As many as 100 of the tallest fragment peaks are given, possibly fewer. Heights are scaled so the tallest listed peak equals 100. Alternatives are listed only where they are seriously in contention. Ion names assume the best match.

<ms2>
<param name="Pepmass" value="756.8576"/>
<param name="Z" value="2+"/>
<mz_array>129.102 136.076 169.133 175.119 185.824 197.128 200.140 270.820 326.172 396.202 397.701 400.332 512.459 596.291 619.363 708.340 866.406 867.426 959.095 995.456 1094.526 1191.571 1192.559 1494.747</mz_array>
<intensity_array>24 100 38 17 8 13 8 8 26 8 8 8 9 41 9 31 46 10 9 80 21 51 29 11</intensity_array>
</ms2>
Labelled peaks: 175.119 y1 +R; 708.340 y7; 866.406 y9 +SA; 995.456 y10 +E; 1094.526 y11 +V; 1191.571 y12 +P; 596.291 y12(2+); 169.133 PV-CO internal; 197.128 PV internal; 326.172 PVE internal; 136.076 imm Y
Interpretation: SAYPVESAGQGAYGR
Confidence: 90%
Mods: none | Calculated monoisotopic mass: 1511.7005 Da | Bond coverage: 6 of 14 | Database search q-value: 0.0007 | Source protein: Aminopeptidase N-like protein peptidase family M1 (Fjoh_3437, A5FEB2) | Protein positions: 353-367 | Residues whose order the peaks leave open: S1-Y3, S7-A8, G9-G14

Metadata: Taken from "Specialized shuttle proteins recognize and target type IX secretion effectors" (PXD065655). Sample origin: Flavobacterium johnsoniae. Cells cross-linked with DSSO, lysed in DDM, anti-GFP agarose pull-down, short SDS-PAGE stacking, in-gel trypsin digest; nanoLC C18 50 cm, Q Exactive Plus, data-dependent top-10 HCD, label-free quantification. Digestion of the proteins employed trypsin. The data come from Q Exactive Plus. The software merged each recognised isotope cluster into one peak at charge 1.